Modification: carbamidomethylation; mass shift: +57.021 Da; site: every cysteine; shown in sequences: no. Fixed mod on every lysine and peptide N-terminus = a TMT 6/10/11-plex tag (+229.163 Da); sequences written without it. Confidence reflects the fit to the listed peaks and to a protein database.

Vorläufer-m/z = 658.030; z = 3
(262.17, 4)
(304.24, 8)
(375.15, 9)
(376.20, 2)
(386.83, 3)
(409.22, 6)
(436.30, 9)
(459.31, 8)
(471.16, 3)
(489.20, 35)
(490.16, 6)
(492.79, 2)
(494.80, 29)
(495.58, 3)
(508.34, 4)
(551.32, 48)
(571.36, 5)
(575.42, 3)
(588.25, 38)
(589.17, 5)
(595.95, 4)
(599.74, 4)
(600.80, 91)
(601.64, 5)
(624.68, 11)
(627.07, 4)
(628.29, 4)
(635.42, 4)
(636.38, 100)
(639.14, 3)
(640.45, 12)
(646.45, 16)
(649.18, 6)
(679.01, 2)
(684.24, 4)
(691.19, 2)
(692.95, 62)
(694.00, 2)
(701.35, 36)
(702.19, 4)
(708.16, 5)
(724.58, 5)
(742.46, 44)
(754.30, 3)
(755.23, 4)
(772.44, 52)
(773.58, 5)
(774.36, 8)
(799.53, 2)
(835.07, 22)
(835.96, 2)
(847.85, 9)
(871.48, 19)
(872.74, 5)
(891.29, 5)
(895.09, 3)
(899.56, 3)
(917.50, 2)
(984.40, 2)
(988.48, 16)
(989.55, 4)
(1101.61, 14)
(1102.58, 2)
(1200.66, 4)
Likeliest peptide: MN(+0.98)VLNDALVAIVNAER
Assignment confidence: more likely than not
Also possible: MNVLN(+0.98)DALVAIVNAER (less likely)
Positional isomers that this scan does not fully resolve.
From protein: 40S ribosomal protein S15a (PAPYR_7489, A0ABQ8UJZ8) | Position in protein: 4-19 | Observed mass: 1971.068 Da
Peak assignments (top candidate): 304.24 is y2 +ER, 375.15 is y3 +A, 489.20 is y4 +N, 588.25 is y5 +V, 701.35 is y6 +I, 772.44 is y7 +A, 386.83 is y7^2, 871.48 is y8 +V, 436.30 is y8^2, 492.79 is y9^2 +L, 575.42 is b3 +MN(+0.98)V, 917.50 is b6 +LND, 988.48 is b7 +A, 494.80 is b7^2, 1101.61 is b8 +L, 551.32 is b8^2, 1200.66 is b9 +V, 600.80 is b9^2, 636.38 is b10^2 +A, 692.95 is b11^2 +I, 742.46 is b12^2 +V, 799.53 is b13^2 +N, 835.07 is b14^2 +A, 774.36 is a5, 376.20 is y3 M+1, 490.16 is y4 M+1, 589.17 is y5 M+1, 702.19 is y6 M+1, 773.58 is y7 M+1, 989.55 is b7 M+1, 1102.58 is b8 M+1

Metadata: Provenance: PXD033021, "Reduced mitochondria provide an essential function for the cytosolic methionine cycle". The sample comes from Paratrimastix pyriformis. Sample details: material: cells; tmt channels: differential centrifugation subcellular fractions (LOPIT). Proteolysis was carried out with trypsin. Data were collected with CID fragmentation on Orbitrap Fusion. Fragments were measured at unit resolution, so match them within 0.5 m/z.